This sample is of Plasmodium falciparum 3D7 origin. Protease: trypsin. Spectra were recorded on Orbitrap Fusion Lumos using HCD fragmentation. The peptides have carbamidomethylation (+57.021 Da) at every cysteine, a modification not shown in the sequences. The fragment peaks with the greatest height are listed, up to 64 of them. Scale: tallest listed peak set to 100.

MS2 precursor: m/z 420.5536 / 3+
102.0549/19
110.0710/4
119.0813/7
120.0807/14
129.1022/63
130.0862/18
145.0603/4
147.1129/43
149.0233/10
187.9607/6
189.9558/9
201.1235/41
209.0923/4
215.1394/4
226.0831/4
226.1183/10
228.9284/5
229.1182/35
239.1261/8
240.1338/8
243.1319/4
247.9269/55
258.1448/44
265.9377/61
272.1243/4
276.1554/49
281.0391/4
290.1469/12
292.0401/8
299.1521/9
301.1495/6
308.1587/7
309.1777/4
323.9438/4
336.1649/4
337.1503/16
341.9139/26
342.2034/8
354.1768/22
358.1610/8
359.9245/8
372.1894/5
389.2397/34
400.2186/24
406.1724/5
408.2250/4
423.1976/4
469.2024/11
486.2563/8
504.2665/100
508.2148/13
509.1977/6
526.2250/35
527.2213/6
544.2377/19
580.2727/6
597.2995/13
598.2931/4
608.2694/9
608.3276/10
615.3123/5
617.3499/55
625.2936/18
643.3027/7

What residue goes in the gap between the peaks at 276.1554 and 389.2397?
The gap equals 113.0843 and corresponds to leucine or isoleucine (L/I), which has a residue mass of 113.0841.

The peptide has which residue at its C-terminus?
K, lysine.

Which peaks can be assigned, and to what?
147.1129 = y1, 276.1554 = y2, 389.2397 = y3, 504.2665 = y4, 617.3499 = y5, 309.1777 = y5^2+, 372.1894 = b3, 544.2377 = b5, 643.3027 = b6, 129.1022 = y1-H2O, 130.0862 = y1-NH3, 258.1448 = y2-H2O, 486.2563 = y4-H2O, 226.0831 = b2-H2O, 354.1768 = b3-H2O, 469.2024 = b4-H2O, 526.2250 = b5-H2O, 625.2936 = b6-H2O, 102.0549 = a1, 615.3123 = a6, 201.1235 = int ID-CO, 215.1394 = int LE-CO, 229.1182 = int ID, 243.1319 = int LE, 272.1243 = int N[Deamidated]GV, 301.1495 = int KN[Deamidated]G, 342.2034 = int IDL, 358.1610 = int DLE, 400.2186 = int KN[Deamidated]GV

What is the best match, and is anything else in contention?
ENKN[Deamidated]GVIDLEK
Assignment confidence: firm

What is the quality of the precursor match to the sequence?
The error is -1.2 ppm relative to the theoretical m/z of 420.5541.

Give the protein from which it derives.
Serine-repeat antigen protein 6 (SERA6, Q9TY96), residues 587 to 597.